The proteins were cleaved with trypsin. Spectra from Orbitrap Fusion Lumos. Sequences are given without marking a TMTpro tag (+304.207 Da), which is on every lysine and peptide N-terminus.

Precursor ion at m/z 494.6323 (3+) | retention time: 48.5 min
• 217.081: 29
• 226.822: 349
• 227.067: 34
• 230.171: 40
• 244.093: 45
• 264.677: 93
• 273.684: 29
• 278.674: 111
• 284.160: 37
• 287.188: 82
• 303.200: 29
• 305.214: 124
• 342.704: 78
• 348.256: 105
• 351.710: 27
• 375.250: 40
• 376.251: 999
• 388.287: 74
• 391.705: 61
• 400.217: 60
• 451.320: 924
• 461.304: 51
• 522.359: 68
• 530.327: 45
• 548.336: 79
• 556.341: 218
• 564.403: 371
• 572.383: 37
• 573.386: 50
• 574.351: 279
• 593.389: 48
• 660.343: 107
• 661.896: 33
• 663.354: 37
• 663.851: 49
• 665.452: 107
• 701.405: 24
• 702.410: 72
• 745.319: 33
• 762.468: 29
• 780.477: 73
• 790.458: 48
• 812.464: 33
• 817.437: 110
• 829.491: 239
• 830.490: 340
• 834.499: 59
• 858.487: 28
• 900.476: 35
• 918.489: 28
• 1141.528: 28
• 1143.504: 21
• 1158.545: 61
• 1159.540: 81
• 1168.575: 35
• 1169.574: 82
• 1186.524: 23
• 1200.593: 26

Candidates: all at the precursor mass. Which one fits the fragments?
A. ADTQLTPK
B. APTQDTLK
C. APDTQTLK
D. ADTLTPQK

Answer: B

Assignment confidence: 99%
Peak identities: 451.320 is y1, 564.403 is y2, 665.452 is y3, 780.477 is y4, 376.251 is b1, 574.351 is b3, 702.410 is b4, 817.437 is b5, 918.489 is b6, 762.468 is y4-H2O, 556.341 is b3-H2O, 900.476 is b6-H2O, 348.256 is a1, 217.081 is int(DT), 244.093 is int(QD), 305.214 is whole tag